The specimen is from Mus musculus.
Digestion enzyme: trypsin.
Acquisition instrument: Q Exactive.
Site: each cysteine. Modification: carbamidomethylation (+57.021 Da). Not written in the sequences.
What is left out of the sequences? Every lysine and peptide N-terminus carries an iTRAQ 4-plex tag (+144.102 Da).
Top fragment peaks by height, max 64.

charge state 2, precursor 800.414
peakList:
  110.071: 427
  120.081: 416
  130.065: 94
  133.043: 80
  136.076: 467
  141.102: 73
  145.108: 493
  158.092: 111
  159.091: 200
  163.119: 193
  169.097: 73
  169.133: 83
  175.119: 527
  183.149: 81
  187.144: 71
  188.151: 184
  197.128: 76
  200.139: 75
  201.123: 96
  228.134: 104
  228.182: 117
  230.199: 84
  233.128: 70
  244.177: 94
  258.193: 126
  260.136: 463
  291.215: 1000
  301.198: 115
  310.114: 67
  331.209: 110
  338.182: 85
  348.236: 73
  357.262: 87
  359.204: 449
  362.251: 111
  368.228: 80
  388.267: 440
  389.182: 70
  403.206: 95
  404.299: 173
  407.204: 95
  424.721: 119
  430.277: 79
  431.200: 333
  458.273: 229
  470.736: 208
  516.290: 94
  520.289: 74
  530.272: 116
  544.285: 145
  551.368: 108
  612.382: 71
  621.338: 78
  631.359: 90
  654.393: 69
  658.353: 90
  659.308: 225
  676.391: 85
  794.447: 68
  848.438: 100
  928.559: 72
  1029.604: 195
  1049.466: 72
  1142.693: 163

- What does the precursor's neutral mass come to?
  Subtract 1.00728 from the m/z and multiply the result by 2: 1598.813 Da.

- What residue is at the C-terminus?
  K, lysine.

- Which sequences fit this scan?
  DGNIDFNEFLK [0.99]

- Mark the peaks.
  120.081 Imm-F, 145.108 whole tag, 260.136 b1, 291.215 y1, 403.206 a3, 404.299 y2, 431.200 b3, 516.290 a4, 544.285 b4, 551.368 y3, 659.308 b5, 794.447 y5, 1049.466 b8

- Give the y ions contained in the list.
  y1, y2, y3 and y5.

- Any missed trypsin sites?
  The peptide contains none.

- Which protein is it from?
  Serine/threonine-protein phosphatase with EF-hands 1 (Ppef1, O35655), residues 624 to 634.